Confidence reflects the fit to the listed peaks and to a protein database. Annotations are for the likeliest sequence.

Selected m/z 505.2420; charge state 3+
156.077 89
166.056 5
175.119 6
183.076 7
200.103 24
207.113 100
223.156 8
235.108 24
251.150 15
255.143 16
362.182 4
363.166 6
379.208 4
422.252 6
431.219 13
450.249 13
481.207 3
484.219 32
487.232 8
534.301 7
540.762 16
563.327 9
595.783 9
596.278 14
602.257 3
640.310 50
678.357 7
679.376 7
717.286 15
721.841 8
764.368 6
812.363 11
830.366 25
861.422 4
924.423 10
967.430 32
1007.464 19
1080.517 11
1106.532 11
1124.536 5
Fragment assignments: 156.077 y1, 255.143 y2, 487.232 y4, 602.257 y5, 717.286 y6, 830.366 y7, 967.430 y8, 484.219 y8^2+, 1080.517 y9, 540.762 y9^2+, 640.310 y11^2+, 721.841 y12^2+, 235.108 b2, 812.363 y7-H2O, 595.783 y10-H2O^2+, 596.278 y10-NH3^2+, 207.113 a2, 200.103 internal AQ, 223.156 internal IH-CO, 251.150 internal IH, 363.166 internal YAQ, 379.208 internal QIH, 450.249 internal AQIH, 481.207 internal HLDD
Proposed sequence: AYAQIHLDDMTVH (confidence 0.99)
Mods: none
Elemental formula: C66H100N18O21S
Theoretical neutral mass: 1512.7031 Da
Matched intensity: 81%
Cleavages seen: 10 of 12
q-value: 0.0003
Peptide ends: one end was not made by the enzyme
Residues whose order the peaks leave open: A3-Q4, M10-T11

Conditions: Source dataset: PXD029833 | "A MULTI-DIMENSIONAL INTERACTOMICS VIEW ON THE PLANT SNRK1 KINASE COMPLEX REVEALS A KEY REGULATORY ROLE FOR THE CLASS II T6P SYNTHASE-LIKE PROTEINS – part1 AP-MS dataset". Sample source (organism): Arabidopsis thaliana. enzyme=trypsin.